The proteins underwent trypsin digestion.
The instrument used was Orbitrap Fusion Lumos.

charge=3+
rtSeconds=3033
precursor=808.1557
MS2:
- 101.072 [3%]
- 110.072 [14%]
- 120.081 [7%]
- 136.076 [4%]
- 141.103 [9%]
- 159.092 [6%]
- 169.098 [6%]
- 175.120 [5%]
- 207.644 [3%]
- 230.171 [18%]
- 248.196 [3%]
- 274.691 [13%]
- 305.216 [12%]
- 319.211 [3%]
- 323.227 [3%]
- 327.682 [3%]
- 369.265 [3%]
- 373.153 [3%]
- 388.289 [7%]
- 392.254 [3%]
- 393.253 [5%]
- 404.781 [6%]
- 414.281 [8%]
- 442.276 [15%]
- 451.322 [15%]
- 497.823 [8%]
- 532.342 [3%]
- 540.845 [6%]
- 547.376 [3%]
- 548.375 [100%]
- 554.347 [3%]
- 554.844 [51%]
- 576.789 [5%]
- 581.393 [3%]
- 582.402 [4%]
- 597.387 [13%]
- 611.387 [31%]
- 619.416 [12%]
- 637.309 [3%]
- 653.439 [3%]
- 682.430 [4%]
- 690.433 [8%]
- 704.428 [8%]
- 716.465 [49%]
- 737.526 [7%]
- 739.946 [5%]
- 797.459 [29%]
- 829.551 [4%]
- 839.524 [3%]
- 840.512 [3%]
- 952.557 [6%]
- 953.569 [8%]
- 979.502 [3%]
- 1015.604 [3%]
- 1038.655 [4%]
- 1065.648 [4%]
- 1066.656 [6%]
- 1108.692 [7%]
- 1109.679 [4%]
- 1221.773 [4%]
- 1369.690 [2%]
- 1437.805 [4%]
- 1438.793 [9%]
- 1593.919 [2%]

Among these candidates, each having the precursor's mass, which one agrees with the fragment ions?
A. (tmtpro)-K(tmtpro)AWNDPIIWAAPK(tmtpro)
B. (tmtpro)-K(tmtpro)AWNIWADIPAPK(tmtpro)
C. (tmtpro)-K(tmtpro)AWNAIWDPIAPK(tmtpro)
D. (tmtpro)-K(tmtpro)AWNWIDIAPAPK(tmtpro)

Answer B: (tmtpro)-K(tmtpro)AWNIWADIPAPK(tmtpro).

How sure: 0.99
Peak assignments: {"548.375": "y2", "554.844": "b4^2", "716.465": "y4", "611.387": "b5^2", "797.459": "b8^2", "451.322": "y1", "274.691": "y2^2", "619.416": "y3", "305.216": "whole tag", "141.103": "internal-PA-28", "704.428": "b6^2", "497.823": "b3^2", "1108.692": "b4", "737.526": "b1", "159.092": "imm W", "169.098": "internal-PA", "404.781": "b2^2", "739.946": "b7^2", "1221.773": "b5", "829.551": "y5", "373.153": "internal-WAD", "369.265": "b1^2", "1593.919": "b8"}